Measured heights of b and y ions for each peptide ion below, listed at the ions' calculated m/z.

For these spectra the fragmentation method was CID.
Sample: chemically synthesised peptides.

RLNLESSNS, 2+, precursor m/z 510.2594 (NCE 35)
220.093 | 16 = y2; 249.163 | 5 = b4++; 270.192 | 10 = b2; 307.125 | 10 = y3; 313.685 | 3 = b5++; 357.201 | 14 = b6++; 384.235 | 12 = b3; 394.157 | 49 = y4; 400.717 | 6 = b7++; 457.738 | 68 = b8++;
497.319 | 42 = b4; 523.199 | 14 = y5; 626.362 | 100 = b5; 636.284 | 7 = y6; 713.394 | 45 = b6; 750.326 | 3 = y7; 800.426 | 48 = b7; 914.469 | 20 = b8

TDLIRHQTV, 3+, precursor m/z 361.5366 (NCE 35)
118.086 | 3 = y1; 217.082 | 23 = b2; 219.134 | 3 = y2; 320.680 | 3 = y5++; 330.166 | 13 = b3; 347.193 | 6 = y3; 368.709 | 2 = b6++; 377.222 | 14 = y6++; 432.738 | 8 = b7++; 433.764 | 100 = y7++;
483.262 | 35 = b8++; 484.251 | 3 = y4; 491.277 | 62 = y8++

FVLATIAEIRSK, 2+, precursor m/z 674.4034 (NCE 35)
234.145 | 3 = y2; 247.144 | 22 = b2; 360.228 | 16 = b3; 390.246 | 13 = y3; 431.265 | 12 = b4; 459.274 | 7 = y8++; 494.793 | 23 = y9++; 503.330 | 40 = y4; 532.313 | 14 = b5; 551.335 | 86 = y10++;
557.835 | 7 = b10++; 600.869 | 6 = y11++; 601.351 | 6 = b11++; 632.373 | 45 = y5; 645.397 | 9 = b6; 703.410 | 100 = y6; 716.434 | 4 = b7; 816.494 | 53 = y7; 845.477 | 8 = b8; 917.541 | 69 = y8;
958.561 | 2 = b9; 988.579 | 49 = y9; 1101.663 | 37 = y10; 1114.662 | 16 = b10; 1200.731 | 2 = y11; 1201.694 | 6 = b11

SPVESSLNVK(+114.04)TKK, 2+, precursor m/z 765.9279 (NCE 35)
275.208 | 4 = y2; 284.160 | 21 = b3; 376.255 | 21 = y3; 413.203 | 38 = b4; 416.256 | 1 = y6++; 472.798 | 3 = y7++; 500.235 | 11 = b5; 516.314 | 5 = y8++; 559.830 | 37 = y9++; 578.304 | 8 = b10++;
587.267 | 11 = b6; 618.393 | 64 = y4; 624.351 | 65 = y10++; 628.828 | 2 = b11++; 673.886 | 58 = y11++; 692.875 | 23 = b12++; 700.351 | 22 = b7; 717.462 | 38 = y5; 722.412 | 64 = y12++; 814.394 | 19 = b8;
831.505 | 85 = y6; 913.463 | 22 = b9; 944.589 | 48 = y7; 1031.621 | 70 = y8; 1118.653 | 100 = y9; 1155.600 | 23 = b10; 1247.695 | 60 = y10; 1256.648 | 15 = b11; 1346.764 | 21 = y11; 1384.743 | 9 = b12

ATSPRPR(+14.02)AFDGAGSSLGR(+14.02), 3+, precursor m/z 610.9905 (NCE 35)
359.240 | 1 = y3; 390.727 | 2 = b7++; 446.272 | 3 = y4; 499.780 | 2 = b9++; 513.278 | 3 = b5; 526.262 | 2 = y11++; 533.304 | 3 = y5; 557.294 | 100 = b10++; 585.804 | 2 = b11++; 590.326 | 13 = y6;
659.847 | 8 = y13++; 661.363 | 3 = y7; 718.384 | 50 = y8; 736.866 | 3 = b15++; 793.408 | 6 = b16++; 821.918 | 17 = b17++; 833.411 | 3 = y9; 980.480 | 1 = y10; 1051.517 | 1 = y11